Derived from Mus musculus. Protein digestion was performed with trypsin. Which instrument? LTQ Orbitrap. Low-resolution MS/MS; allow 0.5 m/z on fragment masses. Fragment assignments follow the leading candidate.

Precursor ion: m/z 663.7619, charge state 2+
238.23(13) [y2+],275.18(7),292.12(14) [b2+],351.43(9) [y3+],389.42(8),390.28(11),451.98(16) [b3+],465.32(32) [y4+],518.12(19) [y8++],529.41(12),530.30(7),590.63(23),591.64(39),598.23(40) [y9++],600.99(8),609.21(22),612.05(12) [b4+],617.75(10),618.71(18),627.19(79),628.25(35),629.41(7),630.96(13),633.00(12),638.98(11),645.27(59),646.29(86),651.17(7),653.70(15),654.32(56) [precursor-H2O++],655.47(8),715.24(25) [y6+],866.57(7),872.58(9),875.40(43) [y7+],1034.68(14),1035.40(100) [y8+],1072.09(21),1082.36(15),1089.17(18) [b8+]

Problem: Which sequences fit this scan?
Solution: MC(cam)C(cam)C(cam)SYNIGR(+6) [99%]

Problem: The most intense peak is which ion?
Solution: m/z 1035.40 is due to y8+, that is, the last 8 residues (CCSYNIGR), charge 1+.

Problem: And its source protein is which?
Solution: Fibrillin-1 (Fbn1, Q61554), residues 1720 to 1729.